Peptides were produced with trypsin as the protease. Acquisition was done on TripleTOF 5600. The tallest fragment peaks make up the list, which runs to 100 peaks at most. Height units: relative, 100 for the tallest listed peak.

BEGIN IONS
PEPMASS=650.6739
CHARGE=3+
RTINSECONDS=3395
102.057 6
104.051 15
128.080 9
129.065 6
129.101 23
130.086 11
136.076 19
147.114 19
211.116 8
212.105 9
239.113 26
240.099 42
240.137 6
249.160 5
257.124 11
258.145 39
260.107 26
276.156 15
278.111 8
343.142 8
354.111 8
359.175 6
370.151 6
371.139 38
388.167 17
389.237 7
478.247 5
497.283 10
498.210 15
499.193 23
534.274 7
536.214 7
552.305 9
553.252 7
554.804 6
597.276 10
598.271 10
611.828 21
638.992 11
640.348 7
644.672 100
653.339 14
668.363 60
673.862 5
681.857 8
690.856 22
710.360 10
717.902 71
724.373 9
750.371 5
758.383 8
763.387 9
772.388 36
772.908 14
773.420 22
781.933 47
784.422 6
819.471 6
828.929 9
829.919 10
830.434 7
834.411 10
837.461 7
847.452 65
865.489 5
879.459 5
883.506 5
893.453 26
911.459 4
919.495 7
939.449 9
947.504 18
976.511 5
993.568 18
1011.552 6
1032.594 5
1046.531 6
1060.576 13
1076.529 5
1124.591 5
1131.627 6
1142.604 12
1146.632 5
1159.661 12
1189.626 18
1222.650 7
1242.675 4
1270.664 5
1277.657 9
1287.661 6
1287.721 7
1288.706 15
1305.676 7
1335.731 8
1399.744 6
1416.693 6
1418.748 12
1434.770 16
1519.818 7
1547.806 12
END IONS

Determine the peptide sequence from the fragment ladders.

The precursor, m/z 650.6739 with charge state 3+, has neutral mass 1949.000 Da.

y series read C-terminus first; origin at water plus a proton (19.018):
y1 147.114: +128.096 = K
y2 276.156: +129.042 = E
y3 389.237: +113.081 = L/I
y4 552.305: +163.068 = Y
y5 653.339: +101.034 = T
y6 724.373: +71.034 = A
y7 837.461: +113.088 = L/I
y8 993.568: +156.107 = R
y10 1222.650: +229.082 = possibly D + N
y11 1335.731: +113.081 = L/I
Difference between MH+ and the last y ion: 614.28 = a stretch that the mass alone does not identify

b series, read from the N-terminus, beginning at a proton (1.007):
b2 257.124: +256.117 = a gap consistent with Q + Q
b3 388.167: +131.043 = M

Across the two ladders, b 388.167 to the complement of y 1335.731: 227.12 = possibly L/I + N, or Q + V

That gives (256.117 Da)M(227.12 Da)L(229.082 Da)RLATYLEK; these steps do not settle the rest. Mass does not tell L from I, so L stands for either.

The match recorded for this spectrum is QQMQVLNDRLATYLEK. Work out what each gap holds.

256.117: QQ, 256.117 by calculation
227.12: QV, 227.127 by calculation
229.082: ND, 229.070 by calculation
Total: 1949.004 Da calculated, 1949.000 Da from the precursor.

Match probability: 99%
Assigned peaks: 102.057: E immonium | 104.051: M immonium | 129.101: y1-H2O | 130.086: y1-NH3 | 136.076: Y immonium | 147.114: y1 | 239.113: b2-H2O | 240.099: b2-NH3 | 257.124: b2 | 258.145: y2-H2O | 260.107: internal-QM | 276.156: y2 | 359.175: internal-MQV | 370.151: b3-H2O | 371.139: b3-NH3 | 388.167: b3 | 389.237: y3 | 497.283: y8²⁺ | 498.210: b4-H2O | 499.193: b4-NH3 | 552.305: y4 | 554.804: y9²⁺ | 597.276: b5-H2O | 598.271: b5-NH3 | 611.828: y10²⁺ | 644.672: precursor-H2O³⁺ | 653.339: y5 | 668.363: y11²⁺ | 690.856: b12-H2O²⁺ | 710.360: b6-H2O | 717.902: y12²⁺ | 724.373: y6 | 772.388: b13-H2O²⁺ | 773.420: y13-NH3²⁺ | 781.933: y13²⁺ | 819.471: y7-H2O | 828.929: b14-H2O²⁺ | 837.461: y7 | 847.452: y14²⁺ | 893.453: b15-H2O²⁺ | 939.449: b8-H2O | 993.568: y8 | 1222.650: y10 | 1335.731: y11 | 1434.770: y12